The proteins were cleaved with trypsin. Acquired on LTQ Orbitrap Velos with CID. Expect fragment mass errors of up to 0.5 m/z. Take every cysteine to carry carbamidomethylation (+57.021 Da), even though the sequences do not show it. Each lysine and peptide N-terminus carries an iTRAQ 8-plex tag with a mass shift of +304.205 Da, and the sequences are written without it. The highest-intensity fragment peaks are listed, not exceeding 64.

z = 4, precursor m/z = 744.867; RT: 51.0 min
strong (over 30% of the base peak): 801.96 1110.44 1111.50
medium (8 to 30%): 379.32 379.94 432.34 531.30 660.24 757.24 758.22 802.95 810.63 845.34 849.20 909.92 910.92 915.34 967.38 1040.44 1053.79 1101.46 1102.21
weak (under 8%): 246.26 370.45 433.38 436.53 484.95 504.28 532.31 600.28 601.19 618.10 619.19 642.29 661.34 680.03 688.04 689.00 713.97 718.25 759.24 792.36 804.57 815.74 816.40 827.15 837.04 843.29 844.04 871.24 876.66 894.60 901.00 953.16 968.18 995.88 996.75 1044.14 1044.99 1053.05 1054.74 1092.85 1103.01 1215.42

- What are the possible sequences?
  {"EVSYNALASHIISEDGDNPEVGEAR": 0.99}

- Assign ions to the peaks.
  246.26: y2
432.34: y4
531.30: y5
660.24: y6
757.24: y7
379.32: y7^2
1040.44: y20^2
801.96: b12^2
845.34: b13^2
909.92: b14^2
967.38: b15^2
1053.79: b17^2
1110.44: b18^2
642.29: y6-18
1101.46: b18-18^2
433.38: y4 13C
532.31: y5 13C
661.34: y6 13C
758.22: y7 13C

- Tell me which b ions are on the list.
  b12, b13, b14, b15, b17 and b18.

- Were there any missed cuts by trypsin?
  No site was missed.